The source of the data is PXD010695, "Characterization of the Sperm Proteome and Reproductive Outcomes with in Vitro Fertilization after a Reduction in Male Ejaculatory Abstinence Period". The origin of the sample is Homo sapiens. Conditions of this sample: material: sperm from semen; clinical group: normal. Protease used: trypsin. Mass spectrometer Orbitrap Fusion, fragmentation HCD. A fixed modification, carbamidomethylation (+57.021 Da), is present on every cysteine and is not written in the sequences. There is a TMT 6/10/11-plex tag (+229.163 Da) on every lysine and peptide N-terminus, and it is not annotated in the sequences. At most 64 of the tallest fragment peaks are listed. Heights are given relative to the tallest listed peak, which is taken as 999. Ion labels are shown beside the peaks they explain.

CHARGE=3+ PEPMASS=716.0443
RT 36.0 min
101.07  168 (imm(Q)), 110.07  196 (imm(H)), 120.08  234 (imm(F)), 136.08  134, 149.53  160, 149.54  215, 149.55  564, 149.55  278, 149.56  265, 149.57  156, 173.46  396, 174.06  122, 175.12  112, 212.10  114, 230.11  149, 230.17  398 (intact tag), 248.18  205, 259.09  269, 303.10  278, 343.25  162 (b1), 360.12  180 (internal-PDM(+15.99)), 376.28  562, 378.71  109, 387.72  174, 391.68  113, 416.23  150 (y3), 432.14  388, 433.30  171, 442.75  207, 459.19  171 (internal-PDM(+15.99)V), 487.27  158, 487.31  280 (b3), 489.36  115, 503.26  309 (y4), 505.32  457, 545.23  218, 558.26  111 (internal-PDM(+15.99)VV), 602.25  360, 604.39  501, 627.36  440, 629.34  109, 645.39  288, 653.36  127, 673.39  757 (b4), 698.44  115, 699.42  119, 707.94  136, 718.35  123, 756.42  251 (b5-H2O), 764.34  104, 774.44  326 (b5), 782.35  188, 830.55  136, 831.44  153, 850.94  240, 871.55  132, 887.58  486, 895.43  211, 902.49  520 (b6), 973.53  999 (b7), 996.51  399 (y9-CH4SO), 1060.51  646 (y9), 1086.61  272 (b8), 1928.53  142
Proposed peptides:
1. ISGWTQALPDM(+15.99)VVSHLF [99%]
Formula: C96[13C]4H153N22[15N]O27S
Calculated monoisotopic mass: 2145.1132 Da
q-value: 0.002
Protein match: Protein NDRG1 (NDRG1, Q92597)
Cleavage: one end was not made by the enzyme
Order not shown by the fragments: S2-G3, P9-V13, H15-F17